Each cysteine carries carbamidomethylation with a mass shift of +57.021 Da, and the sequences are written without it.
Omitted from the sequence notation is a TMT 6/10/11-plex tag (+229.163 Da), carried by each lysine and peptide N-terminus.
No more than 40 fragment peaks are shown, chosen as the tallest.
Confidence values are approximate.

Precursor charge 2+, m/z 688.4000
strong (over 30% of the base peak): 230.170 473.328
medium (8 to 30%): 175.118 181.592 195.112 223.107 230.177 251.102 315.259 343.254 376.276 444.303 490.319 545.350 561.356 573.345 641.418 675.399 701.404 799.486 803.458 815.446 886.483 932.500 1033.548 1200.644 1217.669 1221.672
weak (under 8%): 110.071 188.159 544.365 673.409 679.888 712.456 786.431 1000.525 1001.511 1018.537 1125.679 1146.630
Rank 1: LTEQNANK
ID confidence: firm
Modifications: only the fixed ones | Calculated monoisotopic mass: 1374.7873 Da | Bond coverage: 7 of 7 | Observed mass: 1374.785 Da | Order not shown by the fragments: none
Interpreted peaks:
| m/z | ion |
|---|---|
| 230.170 | tag ion |
| 376.276 | y1+ |
| 815.446 | b5+ |
| 343.254 | b1+ |
| 315.259 | a1+ |
| 1033.548 | y7+ |
| 573.345 | b3+ |
| 675.399 | y4+ |
| 701.404 | b4+ |
| 490.319 | y2+ |
| 561.356 | y3+ |
| 803.458 | y5+ |
| 444.303 | b2+ |
| 545.350 | a3+ |
| 932.500 | y6+ |
| 886.483 | b6+ |
| 679.888 | precursor-NH3++ |
| 1000.525 | b7+ |
| 673.409 | a4+ |
| 786.431 | y5-NH3+ |

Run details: The sample analysed here came from Sus scrofa domesticus. The sample was digested using trypsin. The spectra come from Orbitrap Fusion Lumos, and fragmentation was by HCD.